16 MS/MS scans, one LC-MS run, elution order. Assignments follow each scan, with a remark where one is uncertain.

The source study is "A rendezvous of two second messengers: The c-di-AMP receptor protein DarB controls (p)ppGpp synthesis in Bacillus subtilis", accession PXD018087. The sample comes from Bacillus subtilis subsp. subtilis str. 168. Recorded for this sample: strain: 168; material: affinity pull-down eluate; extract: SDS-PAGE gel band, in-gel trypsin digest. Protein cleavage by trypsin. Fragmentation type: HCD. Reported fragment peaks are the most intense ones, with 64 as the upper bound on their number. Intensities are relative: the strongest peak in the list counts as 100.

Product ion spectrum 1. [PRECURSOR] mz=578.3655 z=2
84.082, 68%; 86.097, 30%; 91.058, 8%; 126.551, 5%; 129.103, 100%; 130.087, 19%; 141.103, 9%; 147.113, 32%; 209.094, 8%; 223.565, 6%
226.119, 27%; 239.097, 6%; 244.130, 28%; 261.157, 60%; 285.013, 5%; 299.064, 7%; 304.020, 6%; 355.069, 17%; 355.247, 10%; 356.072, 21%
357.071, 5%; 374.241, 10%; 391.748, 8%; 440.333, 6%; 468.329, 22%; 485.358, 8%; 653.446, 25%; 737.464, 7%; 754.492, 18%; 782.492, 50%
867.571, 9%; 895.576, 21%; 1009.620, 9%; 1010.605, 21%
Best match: RVVLK[Carbamidomethyl]ELNK
Est. probability: 0.70
Runners-up: RVVLKE[Carbamidomethyl]LNK, probability 0.05
Interpreted peaks for the first candidate: y1-H2O (129.103), K-NH3 immonium (84.082), y2 (261.157), b6 (782.492), y1 (147.113), L/I immonium (86.097), y2-NH3 (244.130), b5 (653.446), b4 (468.329), b7 (895.576), y1-NH3 (130.087), a6 (754.492), y3 (374.241), b3 (355.247), b8 (1009.620), b6(2+) (391.748), a4 (440.333)

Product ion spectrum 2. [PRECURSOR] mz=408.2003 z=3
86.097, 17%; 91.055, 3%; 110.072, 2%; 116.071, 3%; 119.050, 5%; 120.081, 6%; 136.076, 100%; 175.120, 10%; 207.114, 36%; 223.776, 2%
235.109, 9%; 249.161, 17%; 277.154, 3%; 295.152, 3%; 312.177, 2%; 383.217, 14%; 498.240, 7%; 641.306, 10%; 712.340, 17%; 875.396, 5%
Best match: AYLYAE[Methyl]DAHR
Est. probability: 0.90
Interpreted peaks: Y immonium (136.076), a2 (207.114), L/I immonium (86.097), internal YL-CO (249.161), y6 (712.340), y3 (383.217), y5 (641.306), y1 (175.120), b2 (235.109), y4 (498.240), y7 (875.396), internal YL (277.154), y2-NH3 (295.152), H immonium (110.072), y2 (312.177)

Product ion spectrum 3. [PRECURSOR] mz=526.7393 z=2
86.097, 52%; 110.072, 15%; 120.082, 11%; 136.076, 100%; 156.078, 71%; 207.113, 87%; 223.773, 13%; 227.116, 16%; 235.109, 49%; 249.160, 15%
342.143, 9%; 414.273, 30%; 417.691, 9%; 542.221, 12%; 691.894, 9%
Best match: AYLYAEDAH
Est. probability: 0.99
Interpreted peaks: Y immonium (136.076), a2 (207.113), y1 (156.078), L/I immonium (86.097), b2 (235.109), y2 (227.116), H immonium (110.072), y5 (542.221), y3 (342.143)

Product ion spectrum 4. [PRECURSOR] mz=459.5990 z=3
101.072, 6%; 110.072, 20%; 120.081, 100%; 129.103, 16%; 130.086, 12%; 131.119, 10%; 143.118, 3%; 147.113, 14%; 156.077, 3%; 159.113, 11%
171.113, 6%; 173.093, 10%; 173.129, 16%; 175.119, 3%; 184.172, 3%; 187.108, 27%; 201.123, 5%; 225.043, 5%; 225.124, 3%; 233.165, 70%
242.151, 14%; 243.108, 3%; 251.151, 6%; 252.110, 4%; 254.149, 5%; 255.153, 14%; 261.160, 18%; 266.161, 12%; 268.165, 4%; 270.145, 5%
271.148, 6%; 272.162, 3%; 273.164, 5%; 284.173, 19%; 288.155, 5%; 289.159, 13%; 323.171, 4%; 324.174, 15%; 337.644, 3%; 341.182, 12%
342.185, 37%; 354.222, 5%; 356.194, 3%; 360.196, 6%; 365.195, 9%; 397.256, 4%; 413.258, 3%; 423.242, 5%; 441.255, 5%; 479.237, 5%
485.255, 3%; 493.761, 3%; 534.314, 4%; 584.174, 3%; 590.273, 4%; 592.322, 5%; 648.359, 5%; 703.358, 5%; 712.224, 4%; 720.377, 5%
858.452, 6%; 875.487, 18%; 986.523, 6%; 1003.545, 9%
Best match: IFIQNINHLHK
Est. probability: 0.99
Interpreted peaks: F immonium (120.081), a2 (233.165), H immonium (110.072), y2 (284.173), b2 (261.160), y7 (875.487), y1-H2O (129.103), internal IQ (242.151), y1 (147.113), y1-NH3 (130.086), y2-H2O (266.161), y8 (1003.545), internal INH (365.195), Q immonium (101.072), y8-NH3 (986.523), y7-NH3 (858.452), internal HL (251.151), internal NINH (479.237), y5 (648.359), y4 (534.314), internal NH (252.110), y3 (397.256), y8-NH3(2+) (493.761), internal QN (243.108), internal IQN (356.194)

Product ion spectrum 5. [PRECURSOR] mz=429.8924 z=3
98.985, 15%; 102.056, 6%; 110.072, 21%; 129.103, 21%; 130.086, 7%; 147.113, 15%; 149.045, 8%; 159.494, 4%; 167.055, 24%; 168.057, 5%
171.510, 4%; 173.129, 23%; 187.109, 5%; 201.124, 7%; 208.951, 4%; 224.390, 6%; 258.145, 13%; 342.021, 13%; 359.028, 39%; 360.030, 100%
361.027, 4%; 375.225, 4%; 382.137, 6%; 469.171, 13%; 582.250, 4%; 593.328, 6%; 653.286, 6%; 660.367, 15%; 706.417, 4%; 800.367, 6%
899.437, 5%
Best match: LSDEHIAFVEK
Est. probability: 0.99
Interpreted peaks: a2 (173.129), y1-H2O (129.103), H immonium (110.072), y1 (147.113), y2-H2O (258.145), internal SDEH (469.171), b2 (201.124), y1-NH3 (130.086), internal DEH (382.137), y5 (593.328), E immonium (102.056), y6 (706.417), y3 (375.225), b5 (582.250)

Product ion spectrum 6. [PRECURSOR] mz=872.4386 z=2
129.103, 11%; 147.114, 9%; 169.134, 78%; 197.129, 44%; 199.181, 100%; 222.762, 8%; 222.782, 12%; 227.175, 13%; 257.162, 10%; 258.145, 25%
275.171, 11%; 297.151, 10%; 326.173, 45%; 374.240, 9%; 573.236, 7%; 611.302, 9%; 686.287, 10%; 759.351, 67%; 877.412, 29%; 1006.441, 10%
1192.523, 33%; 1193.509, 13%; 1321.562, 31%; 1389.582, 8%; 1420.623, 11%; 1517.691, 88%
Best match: LIPVEWEHESQVQK, carrying a sodium ion in place of a proton (+21.982 Da) at an undetermined site
Est. probability: 0.90
Interpreted peaks: a2 (199.181), y12 (1517.691), internal PV-CO (169.134), y12(2+) (759.351), internal PV (197.129), y9 (1192.523), y10 (1321.562), y7 (877.412), y2-NH3 (258.145), b2 (227.175), y2 (275.171), y1-H2O (129.103), y11 (1420.623), y2-H2O (257.162), y8 (1006.441), y3 (374.240), y1 (147.114)

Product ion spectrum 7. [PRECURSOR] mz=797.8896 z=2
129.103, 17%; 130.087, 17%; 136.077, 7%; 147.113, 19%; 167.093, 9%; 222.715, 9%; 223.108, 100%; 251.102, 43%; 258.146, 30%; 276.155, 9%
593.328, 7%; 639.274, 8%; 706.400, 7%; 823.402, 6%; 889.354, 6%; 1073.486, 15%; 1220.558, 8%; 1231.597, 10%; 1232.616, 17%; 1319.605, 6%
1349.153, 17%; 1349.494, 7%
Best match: SYLSDEH[Carbamidomethyl]IAFVEK
Est. probability: 0.60
Runners-up: SYLSD[Carbamidomethyl]EHIAFVEK, probability 0.05; SYLSDE[Carbamidomethyl]HIAFVEK, probability 0.05
Interpreted peaks for the first candidate: a2 (223.108), b2 (251.102), y2-H2O (258.146), y1 (147.113), y1-H2O (129.103), y1-NH3 (130.087), b9 (1073.486), y10 (1231.597), y2 (276.155), b10 (1220.558), Y immonium (136.077), y6 (706.400), y5 (593.328), b7 (889.354), b11 (1319.605)

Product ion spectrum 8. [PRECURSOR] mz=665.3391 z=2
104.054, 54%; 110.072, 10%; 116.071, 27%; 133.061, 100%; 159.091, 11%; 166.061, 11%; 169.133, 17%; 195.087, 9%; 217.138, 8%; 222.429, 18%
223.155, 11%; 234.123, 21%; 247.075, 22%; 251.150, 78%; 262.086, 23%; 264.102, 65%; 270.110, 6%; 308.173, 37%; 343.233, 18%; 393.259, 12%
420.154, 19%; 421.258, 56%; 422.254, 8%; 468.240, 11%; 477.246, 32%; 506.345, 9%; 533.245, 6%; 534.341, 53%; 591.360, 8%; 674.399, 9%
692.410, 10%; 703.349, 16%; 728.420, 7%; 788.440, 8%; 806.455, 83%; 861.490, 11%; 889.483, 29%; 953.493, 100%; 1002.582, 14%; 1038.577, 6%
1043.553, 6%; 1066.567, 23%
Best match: LHGLIGTNM[Oxidation]IMN
Est. probability: 0.99
Interpreted peaks: y1 (133.061), b9 (953.493), b8 (806.455), b2 (251.150), y2 (264.102), b4 (421.258), M immonium (104.054), b5 (534.341), b3 (308.173), b9(2+) (477.246), internal NM[Oxidation] (262.086), b10 (1066.567), y2-NH3 (247.075), internal GTNM[Oxidation] (420.154), b10-CH4SO (1002.582), a4 (393.259), a2 (223.155), b9-H2O(2+) (468.240), b7 (692.410), H immonium (110.072), a5 (506.345), internal HG (195.087), b7-H2O (674.399), b6 (591.360), b8-H2O (788.440), a10 (1038.577)

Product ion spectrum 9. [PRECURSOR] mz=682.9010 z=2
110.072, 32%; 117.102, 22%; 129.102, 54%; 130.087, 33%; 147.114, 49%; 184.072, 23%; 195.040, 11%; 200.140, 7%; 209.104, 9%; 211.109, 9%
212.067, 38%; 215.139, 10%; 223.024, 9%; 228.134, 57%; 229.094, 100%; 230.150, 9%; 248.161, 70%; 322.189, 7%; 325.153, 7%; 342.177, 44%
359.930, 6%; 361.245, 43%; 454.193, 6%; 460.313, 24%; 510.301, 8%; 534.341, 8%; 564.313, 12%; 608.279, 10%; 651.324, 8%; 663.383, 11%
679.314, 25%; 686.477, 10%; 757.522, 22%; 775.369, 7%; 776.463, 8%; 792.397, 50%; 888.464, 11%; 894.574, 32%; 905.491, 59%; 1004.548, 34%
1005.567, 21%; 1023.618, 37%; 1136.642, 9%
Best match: NNLEHALLVLTK
Est. probability: 0.99
Interpreted peaks: b2 (229.094), y2 (248.161), b8 (905.491), internal NL (228.134), y1-H2O (129.102), b7 (792.397), y1 (147.114), b3 (342.177), y3 (361.245), b2-NH3 (212.067), y9 (1023.618), b9 (1004.548), y1-NH3 (130.087), H immonium (110.072), y8 (894.574), b6 (679.314), y4 (460.313), y7 (757.522), b8-NH3 (888.464), internal LT (215.139), b5 (608.279), y6 (686.477), y2-H2O (230.150), internal HA (209.104), a6 (651.324), internal HAL (322.189), internal NL-CO (200.140), b7-NH3 (775.369), b3-NH3 (325.153), b4-NH3 (454.193)

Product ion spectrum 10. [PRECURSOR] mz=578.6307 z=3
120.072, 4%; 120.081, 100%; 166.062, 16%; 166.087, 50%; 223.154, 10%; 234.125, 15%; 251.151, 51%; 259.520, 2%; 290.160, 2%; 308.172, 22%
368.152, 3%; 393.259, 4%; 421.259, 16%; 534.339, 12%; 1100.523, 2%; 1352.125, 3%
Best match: LHGLIGTNM[Oxidation]IMNSIFG
Est. probability: 0.50
Runners-up: LHGLIGTNMIM[Oxidation]NSIFG, probability 0.30
Interpreted peaks for the first candidate: F immonium (120.081), b2 (251.151), b3 (308.172), b4 (421.259), b5 (534.339), a2 (223.154), a4 (393.259), b3-H2O (290.160)

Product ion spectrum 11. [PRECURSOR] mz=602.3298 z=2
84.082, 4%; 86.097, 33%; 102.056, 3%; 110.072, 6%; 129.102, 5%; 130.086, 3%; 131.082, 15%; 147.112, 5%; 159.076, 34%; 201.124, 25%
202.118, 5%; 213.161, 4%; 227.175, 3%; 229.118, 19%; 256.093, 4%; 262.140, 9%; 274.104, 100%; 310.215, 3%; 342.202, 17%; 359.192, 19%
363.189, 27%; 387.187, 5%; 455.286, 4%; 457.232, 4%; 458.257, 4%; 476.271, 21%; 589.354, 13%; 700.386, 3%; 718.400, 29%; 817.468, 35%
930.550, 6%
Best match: TGDIVEILTS[Formyl]K
Est. probability: 0.85
Interpreted peaks: b3 (274.104), y7 (817.468), b2 (159.076), L/I immonium (86.097), y6 (718.400), y3 (363.189), internal DI-CO (201.124), y4 (476.271), internal DI (229.118), a4 (359.192), internal IVE (342.202), a2 (131.082), y5 (589.354), y2 (262.140), y8 (930.550), y1-H2O (129.102), b4 (387.187), y1 (147.112), b3-H2O (256.093), K-NH3 immonium (84.082), internal DIVE (457.232), y4-H2O (458.257), internal IVEI (455.286), internal IV (213.161), y1-NH3 (130.086), y6-H2O (700.386), internal IL (227.175), E immonium (102.056)

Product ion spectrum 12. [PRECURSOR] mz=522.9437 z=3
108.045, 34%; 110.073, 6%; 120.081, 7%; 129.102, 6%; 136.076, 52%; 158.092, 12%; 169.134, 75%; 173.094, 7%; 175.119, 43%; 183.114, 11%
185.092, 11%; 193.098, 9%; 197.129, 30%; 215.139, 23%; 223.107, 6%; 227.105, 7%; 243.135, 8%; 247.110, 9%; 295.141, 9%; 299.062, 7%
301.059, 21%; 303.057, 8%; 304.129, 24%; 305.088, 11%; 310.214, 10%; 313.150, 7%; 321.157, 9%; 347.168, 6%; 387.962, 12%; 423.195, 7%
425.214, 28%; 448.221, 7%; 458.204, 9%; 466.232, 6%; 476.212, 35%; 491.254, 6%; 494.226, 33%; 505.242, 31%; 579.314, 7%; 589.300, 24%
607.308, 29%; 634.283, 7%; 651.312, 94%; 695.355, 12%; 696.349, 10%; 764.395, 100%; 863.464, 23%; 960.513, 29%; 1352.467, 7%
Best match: unassigned

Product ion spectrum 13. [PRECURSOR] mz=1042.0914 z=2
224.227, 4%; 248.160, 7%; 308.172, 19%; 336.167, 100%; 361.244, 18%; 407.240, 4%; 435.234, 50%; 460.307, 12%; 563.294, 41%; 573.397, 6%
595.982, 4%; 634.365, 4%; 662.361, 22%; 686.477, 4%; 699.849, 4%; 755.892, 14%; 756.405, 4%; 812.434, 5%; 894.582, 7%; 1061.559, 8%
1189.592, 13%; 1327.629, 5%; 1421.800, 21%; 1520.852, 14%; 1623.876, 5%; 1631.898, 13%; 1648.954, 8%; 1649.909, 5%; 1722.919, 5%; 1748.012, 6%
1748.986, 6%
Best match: [Formyl]-VAHVQVGNNLEHALLVLTK
Est. probability: 0.90
Interpreted peaks: b3 (336.167), b4 (435.234), b5 (563.294), b6 (662.361), y13 (1421.800), a3 (308.172), y3 (361.244), y14 (1520.852), b14(2+) (755.892), b11 (1189.592), y15-NH3 (1631.898), y4 (460.307), y15 (1648.954), y2 (248.160), y8 (894.582), y16 (1748.012), y5 (573.397), b15 (1623.876), b16 (1722.919), b15(2+) (812.434), a4 (407.240), y6 (686.477), a6 (634.365)

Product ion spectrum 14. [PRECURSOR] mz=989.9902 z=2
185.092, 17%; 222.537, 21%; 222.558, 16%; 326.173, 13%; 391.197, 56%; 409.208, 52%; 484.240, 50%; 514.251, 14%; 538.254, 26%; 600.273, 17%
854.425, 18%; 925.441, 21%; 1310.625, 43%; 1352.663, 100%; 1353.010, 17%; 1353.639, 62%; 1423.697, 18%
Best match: GDVIELPSGSVPIDFS[Formyl]YR
Est. probability: 0.35
Interpreted peaks: y12 (1352.663), y7 (925.441), y15(2+) (854.425), y4 (600.273), b5 (514.251), internal PID (326.173)

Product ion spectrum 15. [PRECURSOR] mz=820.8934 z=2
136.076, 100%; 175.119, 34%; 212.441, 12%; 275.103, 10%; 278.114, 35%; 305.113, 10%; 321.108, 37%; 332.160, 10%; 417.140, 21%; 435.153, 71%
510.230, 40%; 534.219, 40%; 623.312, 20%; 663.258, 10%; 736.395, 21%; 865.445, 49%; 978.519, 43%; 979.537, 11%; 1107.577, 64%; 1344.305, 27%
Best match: [Formyl]-EYNVEIEILGYDR
Est. probability: 0.90
Interpreted peaks: Y immonium (136.076), b3 (435.153), y9 (1107.577), y7 (865.445), y8 (978.519), b4 (534.219), y4 (510.230), b2 (321.108), internal YN (278.114), y1 (175.119), b3-H2O (417.140), y6 (736.395), y5 (623.312), b5 (663.258)

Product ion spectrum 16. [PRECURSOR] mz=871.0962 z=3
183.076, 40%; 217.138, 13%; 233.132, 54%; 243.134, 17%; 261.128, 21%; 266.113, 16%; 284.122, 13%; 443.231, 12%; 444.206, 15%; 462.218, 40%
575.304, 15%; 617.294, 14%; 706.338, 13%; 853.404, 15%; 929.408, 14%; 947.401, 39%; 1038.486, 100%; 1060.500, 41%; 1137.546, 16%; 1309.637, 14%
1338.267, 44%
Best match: M[Oxidation]ISLQS[Formyl]DQLLEATVGQFMIEADK
Est. probability: 0.40
Runners-up: M[Oxidation]IS[Formyl]LQSDQLLEATVGQFMIEADK, probability 0.35
Interpreted peaks for the first candidate: y9 (1038.486), a2 (233.132), b9 (1060.500), y4 (462.218), b8 (947.401), b2 (261.128), internal LE (243.134), y10 (1137.546), y7 (853.404), y5 (575.304), y4-H2O (444.206), y12 (1309.637), b8-H2O (929.408), y6 (706.338), b4-H2O (443.231)